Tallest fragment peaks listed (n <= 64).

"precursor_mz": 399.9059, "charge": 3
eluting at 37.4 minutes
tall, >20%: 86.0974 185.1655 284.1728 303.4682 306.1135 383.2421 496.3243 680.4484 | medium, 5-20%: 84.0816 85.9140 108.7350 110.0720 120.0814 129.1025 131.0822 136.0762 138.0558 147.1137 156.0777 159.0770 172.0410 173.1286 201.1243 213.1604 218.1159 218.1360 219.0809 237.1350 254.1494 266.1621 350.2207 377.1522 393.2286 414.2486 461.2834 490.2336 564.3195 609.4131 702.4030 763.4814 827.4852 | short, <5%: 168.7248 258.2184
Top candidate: VLSAM(ox)AIIVHK (firm, 99%)
PTMs: oxidation on M5
Molecular formula: C54H96N14O14S
Monoisotopic mass: 1196.6951 Da
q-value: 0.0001
Source protein: Exportin-1 (emb, Q9TVM2)
Location: 793-803
Precursor neutral mass: 1196.696 Da
Order not fixed by the main ion series: V1-L2, S3-A4
Labelled peaks:
86.0974,imm L/I
185.1655,a2
680.4484,y6
284.1728,y2
496.3243,y4
383.2421,y3
306.1135,internal-SAM(ox)
609.4131,y5
131.0822,internal-SA-CO
266.1621,y2-H2O
827.4852,y7
147.1137,y1
377.1522,internal-SAM(ox)A
110.0720,imm H
159.0770,internal-SA
763.4814,y7-CH4SO
213.1604,b2
219.0809,internal-AM(ox)
84.0816,imm K-NH3
350.2207,internal-IVH
414.2486,y7^2+
129.1025,y1-H2O
237.1350,internal-VH
173.1286,internal-LS-CO
201.1243,internal-LS

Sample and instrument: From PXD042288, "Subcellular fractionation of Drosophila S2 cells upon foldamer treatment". Sample: Drosophila melanogaster. Conditions of this sample: material: cultured cells; medium: Schneider's Drosophila medium; time: 48 h. Protein cleavage by trypsin. Which instrument and fragmentation? Q Exactive HF and HCD.